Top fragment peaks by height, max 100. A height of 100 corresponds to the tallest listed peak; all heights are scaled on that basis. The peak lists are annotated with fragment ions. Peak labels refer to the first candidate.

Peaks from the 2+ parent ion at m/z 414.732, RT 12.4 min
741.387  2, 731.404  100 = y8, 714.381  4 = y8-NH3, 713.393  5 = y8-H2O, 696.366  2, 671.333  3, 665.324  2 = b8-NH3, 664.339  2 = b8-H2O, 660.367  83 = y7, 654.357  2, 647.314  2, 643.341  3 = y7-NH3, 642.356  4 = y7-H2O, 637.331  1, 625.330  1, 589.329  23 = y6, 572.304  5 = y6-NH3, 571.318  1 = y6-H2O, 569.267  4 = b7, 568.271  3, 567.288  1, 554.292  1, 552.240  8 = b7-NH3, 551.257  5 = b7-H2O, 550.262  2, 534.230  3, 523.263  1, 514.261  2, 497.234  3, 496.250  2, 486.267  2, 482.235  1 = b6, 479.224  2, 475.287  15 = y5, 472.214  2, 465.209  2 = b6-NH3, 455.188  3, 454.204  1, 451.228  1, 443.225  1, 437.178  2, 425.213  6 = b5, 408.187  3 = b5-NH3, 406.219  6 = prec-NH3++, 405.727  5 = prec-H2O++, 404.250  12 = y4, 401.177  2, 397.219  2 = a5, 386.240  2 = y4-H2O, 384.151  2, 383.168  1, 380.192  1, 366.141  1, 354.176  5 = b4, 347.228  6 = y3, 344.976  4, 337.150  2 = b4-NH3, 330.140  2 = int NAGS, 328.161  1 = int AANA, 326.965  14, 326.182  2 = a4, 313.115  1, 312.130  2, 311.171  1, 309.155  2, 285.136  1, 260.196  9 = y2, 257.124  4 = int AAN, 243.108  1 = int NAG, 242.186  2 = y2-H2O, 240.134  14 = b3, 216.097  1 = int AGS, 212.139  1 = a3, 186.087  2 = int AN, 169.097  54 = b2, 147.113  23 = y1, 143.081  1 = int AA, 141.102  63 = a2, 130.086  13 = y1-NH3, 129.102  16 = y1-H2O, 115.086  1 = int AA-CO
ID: PAANAGSLK
Est. probability: 99%
Formula: C35H61N11O12
Calculated mass: 827.4501 Da
Bond coverage: 8 of 8
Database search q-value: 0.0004
Protein match: Protein-methionine-sulfoxide reductase catalytic subunit MsrP (msrP, Q8XB74)
Observed mass: 827.449 Da
Peptide ends: one end was not made by the enzyme

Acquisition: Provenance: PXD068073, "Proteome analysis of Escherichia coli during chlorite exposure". Sample source (organism): Escherichia coli. The protein sample was treated with trypsin for digestion. Which instrument? Orbitrap Astral.